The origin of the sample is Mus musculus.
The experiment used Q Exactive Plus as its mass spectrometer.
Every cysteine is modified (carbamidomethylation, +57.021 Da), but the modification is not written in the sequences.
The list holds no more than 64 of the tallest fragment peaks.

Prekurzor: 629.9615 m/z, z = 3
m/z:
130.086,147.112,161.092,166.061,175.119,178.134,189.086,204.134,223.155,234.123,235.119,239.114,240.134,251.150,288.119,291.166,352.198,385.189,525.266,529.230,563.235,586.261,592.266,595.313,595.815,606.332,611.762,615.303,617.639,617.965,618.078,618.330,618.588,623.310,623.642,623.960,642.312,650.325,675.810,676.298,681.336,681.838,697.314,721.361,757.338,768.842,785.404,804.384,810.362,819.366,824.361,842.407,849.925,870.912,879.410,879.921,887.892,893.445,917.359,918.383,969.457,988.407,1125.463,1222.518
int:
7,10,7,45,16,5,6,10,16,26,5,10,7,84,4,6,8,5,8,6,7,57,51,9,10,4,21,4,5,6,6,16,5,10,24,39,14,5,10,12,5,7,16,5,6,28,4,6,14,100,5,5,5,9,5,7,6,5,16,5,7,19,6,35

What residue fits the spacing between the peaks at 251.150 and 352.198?
With a residue mass of 101.048, threonine (T) matches the gap of 101.048.

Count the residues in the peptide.
Residue count: 16.

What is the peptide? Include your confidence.
IHTGEKPHACDICGHR (secure)

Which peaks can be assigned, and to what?
y1: 175.119
a2: 223.155
int. PH: 235.119
int. HT: 239.114
b2: 251.150
int. TGE: 288.119
b3: 352.198
y4: 529.230
y9++: 563.235
y15+++: 592.266
y10++: 611.762
precursor-H2O+++: 623.960
y5: 642.312
y11++: 675.810
y6: 757.338
y13++: 768.842
y14-H2O++: 810.362
y14++: 819.366
y15++: 887.892
y8: 988.407
y9: 1125.463
y10: 1222.518